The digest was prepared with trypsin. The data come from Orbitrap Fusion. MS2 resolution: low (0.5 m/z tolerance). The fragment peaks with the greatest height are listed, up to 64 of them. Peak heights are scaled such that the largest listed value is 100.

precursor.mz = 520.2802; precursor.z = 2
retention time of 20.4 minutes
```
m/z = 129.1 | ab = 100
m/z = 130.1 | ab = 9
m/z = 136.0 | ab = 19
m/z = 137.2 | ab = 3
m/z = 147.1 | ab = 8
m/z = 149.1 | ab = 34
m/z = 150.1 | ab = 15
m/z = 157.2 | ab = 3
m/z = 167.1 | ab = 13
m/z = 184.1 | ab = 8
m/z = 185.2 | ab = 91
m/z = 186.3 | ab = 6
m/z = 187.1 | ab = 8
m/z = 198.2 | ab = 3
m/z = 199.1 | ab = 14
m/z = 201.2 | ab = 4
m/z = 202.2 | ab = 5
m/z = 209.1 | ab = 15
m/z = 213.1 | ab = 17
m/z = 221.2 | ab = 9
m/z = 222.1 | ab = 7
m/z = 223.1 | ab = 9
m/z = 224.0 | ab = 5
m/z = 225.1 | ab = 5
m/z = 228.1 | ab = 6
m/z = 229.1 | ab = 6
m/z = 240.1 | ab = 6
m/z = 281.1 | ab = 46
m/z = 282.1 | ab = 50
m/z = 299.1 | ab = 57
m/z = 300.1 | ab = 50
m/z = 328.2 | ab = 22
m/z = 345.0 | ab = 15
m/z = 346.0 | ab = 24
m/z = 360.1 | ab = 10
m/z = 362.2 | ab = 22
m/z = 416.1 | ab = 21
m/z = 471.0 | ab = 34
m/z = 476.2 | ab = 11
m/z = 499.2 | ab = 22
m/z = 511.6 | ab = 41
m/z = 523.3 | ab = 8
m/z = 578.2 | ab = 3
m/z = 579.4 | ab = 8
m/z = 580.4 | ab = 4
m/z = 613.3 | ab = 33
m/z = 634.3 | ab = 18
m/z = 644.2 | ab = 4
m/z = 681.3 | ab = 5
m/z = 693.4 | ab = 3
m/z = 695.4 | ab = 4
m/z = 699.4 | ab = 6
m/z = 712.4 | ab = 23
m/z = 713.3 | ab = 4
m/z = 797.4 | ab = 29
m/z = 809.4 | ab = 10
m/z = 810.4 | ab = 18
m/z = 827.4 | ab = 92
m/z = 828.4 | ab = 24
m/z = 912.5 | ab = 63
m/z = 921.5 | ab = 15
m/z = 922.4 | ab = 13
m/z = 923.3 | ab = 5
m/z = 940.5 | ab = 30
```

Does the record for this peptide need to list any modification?
No, none.

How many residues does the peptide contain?
The peptide has 10 residues.

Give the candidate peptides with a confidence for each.
VLDVNHGGTK (confidence 0.99)

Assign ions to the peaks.
129.1 -> y1-H2O+ | 827.4 -> y8+ | 185.2 -> a2+ | 511.6 -> precursor-H2O++ | 471.0 -> y9++ | 613.3 -> y6+ | 940.5 -> y9+ | 828.4 -> y8+ 13C | 712.4 -> y7+ | 328.2 -> b3+ | 362.2 -> y4+ | 499.2 -> y5+ | 810.4 -> y8-NH3+ | 213.1 -> b2+ | 809.4 -> y8-H2O+ | 147.1 -> y1+ | 523.3 -> b5-H2O+ | 695.4 -> y7-NH3+ | 713.3 -> y7+ 13C

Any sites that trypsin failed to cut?
The peptide contains none.

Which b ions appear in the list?
b2 and b3.

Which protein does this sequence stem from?
Catalase-peroxidase 1 (katG1, A0R609), residues 631 to 640.